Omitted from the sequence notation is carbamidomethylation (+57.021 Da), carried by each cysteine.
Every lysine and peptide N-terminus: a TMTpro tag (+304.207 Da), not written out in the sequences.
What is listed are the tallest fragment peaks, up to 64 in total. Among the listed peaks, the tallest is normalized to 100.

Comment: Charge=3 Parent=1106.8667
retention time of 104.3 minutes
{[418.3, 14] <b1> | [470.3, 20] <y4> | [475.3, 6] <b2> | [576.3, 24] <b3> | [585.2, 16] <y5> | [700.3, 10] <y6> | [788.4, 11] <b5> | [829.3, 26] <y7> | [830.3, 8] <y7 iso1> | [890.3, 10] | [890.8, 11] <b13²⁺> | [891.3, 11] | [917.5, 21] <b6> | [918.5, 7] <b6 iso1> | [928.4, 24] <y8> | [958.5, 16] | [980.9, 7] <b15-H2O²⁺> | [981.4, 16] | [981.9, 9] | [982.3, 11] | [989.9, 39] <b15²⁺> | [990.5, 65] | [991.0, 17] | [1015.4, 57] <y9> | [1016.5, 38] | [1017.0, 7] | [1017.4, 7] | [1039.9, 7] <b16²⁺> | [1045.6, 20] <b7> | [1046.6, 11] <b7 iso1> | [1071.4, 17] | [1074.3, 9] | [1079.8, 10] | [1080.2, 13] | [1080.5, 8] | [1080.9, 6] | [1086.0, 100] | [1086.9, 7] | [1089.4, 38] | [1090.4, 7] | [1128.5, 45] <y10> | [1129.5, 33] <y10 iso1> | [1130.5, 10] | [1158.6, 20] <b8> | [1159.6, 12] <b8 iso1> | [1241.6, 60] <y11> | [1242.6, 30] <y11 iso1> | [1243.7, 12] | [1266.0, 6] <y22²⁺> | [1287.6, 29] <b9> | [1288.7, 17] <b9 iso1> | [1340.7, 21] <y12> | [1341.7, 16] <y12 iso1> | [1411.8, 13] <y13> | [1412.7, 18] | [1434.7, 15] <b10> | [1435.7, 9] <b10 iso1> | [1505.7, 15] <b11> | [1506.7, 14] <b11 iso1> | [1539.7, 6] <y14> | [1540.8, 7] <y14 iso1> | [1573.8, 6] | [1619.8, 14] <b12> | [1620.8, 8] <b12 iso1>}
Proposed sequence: LGTPDEQLEM[Oxidation]ANCQAVILSVEDDTGHR 0.99
Modifications: oxidation on M10; Monoisotopic mass: 3317.5829 Da; Mass error: -1.4 ppm; Share of listed intensity explained: 61%; Bonds covered: 22 of 26; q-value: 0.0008; Organism: Homo sapiens; Precursor neutral mass: 3317.578 Da; Order not fixed by the main ion series: P4-D5, T24-R27

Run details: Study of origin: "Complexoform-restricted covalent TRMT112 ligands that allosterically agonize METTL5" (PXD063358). The sample derives from Homo sapiens. Conditions of this sample: strain: Ramos; material: cells; extract: streptavidin enrichment of probe-labelled proteins (protein-directed ABPP); method: TMT multiplex, MS3, Orbitrap; multiplexed conditions: DMSO or competitors FWG-1A, FWG-1B, FWG-2A, FWG-2B (50 µM, 3 h) followed by alkyne probes FWG-3A, FWG-3B, FWG-4A, FWG-4B (10 µM, 1 h); fraction: 04. Digest: trypsin. Spectra were acquired by CID fragmentation. Fragment m/z values are accurate only to about 0.5.